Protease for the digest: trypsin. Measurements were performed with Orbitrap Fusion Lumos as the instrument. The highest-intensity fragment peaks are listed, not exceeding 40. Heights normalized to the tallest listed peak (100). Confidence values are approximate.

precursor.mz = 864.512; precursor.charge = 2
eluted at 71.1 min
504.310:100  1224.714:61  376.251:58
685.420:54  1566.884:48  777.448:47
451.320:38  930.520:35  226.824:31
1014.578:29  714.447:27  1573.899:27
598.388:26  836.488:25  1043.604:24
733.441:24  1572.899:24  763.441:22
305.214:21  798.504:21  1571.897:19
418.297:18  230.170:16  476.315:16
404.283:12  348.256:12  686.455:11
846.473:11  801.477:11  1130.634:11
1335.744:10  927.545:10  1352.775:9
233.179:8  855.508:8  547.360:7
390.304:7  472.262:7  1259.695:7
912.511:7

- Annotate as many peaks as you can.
  451.320 -> y1, 598.388 -> y2, 685.420 -> y3, 798.504 -> y4, 927.545 -> y5, 1014.578 -> y6, 1224.714 -> y8, 1352.775 -> y9, 376.251 -> b1, 504.310 -> b2, 714.447 -> b4, 801.477 -> b5, 930.520 -> b6, 1043.604 -> b7, 1130.634 -> b8, 1335.744 -> y9-NH3, 912.511 -> b6-H2O, 1259.695 -> b9-H2O, 348.256 -> a1, 476.315 -> a2, 686.455 -> a4, 855.508 -> precursor-H2O++, 305.214 -> tag ion

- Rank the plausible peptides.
  (+304.21)-AQPISEISFK(+304.21), probability 0.99

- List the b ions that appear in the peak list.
  b1, b2, b4, b5, b6, b7 and b8.